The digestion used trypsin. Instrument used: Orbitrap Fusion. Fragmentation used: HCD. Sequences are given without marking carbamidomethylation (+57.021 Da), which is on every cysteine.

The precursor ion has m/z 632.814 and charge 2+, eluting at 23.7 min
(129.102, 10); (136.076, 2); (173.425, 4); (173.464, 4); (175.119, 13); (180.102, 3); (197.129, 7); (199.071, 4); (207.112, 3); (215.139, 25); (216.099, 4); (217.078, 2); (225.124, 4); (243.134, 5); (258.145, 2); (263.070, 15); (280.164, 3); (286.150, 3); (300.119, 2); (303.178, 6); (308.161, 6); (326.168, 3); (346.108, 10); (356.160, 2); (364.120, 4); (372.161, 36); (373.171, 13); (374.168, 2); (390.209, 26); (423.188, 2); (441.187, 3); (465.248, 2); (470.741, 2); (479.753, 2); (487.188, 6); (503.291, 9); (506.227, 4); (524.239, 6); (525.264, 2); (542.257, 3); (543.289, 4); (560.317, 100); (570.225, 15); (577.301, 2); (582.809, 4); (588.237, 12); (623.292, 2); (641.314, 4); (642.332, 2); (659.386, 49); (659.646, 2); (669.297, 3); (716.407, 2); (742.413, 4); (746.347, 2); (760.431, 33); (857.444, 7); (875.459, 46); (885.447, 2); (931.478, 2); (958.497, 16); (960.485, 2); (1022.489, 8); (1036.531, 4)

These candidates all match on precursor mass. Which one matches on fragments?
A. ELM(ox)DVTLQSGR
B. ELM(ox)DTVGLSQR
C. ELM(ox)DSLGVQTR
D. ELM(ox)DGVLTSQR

Best fit: B
Ion types: b and y; matched: 6 for A, 10 for B, 7 for C and 7 for D.

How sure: very strong, 99%
Labelled peaks: {"y1": 175.119, "a2": 215.139, "int SQ": 216.099, "b2-18": 225.124, "b2": 243.134, "int TVG": 258.145, "int M(ox)D": 263.070, "y2-17": 286.150, "y2": 303.178, "int M(ox)DT-18": 346.108, "int M(ox)DT": 364.120, "b3-18": 372.161, "int DTVG": 373.171, "y3": 390.209, "b4-18": 487.188, "y4": 503.291, "y5-17": 543.289, "y5": 560.317, "b5-18": 588.237, "b6-64": 641.314, "y6": 659.386, "y7-18": 742.413, "y7": 760.431, "y8-18": 857.444, "y8": 875.459, "y9-64": 958.497, "y9": 1022.489}